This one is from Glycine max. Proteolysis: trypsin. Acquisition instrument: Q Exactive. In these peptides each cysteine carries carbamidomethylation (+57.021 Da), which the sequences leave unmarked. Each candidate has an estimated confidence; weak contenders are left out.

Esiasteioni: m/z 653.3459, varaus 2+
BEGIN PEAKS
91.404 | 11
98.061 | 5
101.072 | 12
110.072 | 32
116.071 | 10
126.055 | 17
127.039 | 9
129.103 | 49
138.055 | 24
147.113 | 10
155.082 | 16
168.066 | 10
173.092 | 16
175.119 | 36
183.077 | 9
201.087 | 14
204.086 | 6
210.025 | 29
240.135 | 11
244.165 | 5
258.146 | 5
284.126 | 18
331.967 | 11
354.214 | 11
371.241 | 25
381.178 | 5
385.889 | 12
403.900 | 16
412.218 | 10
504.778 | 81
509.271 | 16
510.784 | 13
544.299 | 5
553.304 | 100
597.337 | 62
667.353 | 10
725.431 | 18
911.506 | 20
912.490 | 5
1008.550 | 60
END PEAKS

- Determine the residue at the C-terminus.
  R, that is, arginine.

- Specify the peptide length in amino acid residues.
  Residues: 12.

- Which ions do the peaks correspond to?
    175.12 y1
  371.24 y3
  597.34 y5
  725.43 y6
  1008.55 y9
  504.78 y9^2+
  553.30 y10^2+
  201.09 b2
  354.21 y3-NH3
  544.30 y10-H2O^2+
  183.08 b2-H2O
  173.09 a2
  155.08 internal PG
  240.14 internal EK-H2O
  258.15 internal EK
  284.13 internal PGE
  381.18 internal PPGE
  412.22 internal PGEK
  509.27 internal PPGEK

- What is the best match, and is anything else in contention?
  EAPPGEKPEPVR
Chance of being right: 0.99

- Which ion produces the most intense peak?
  The peak at m/z 553.304 is the ion y10^2+, which here means the last 10 residues (PPGEKPEPVR), charge 2+.

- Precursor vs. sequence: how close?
  The deviation from the calculated m/z of 653.3435 is +3.7 ppm.

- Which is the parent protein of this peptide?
  40S ribosomal protein S15 (LOC100499657, I1KQ68), residues 87 to 98; it is shared, with other genes numbering 2.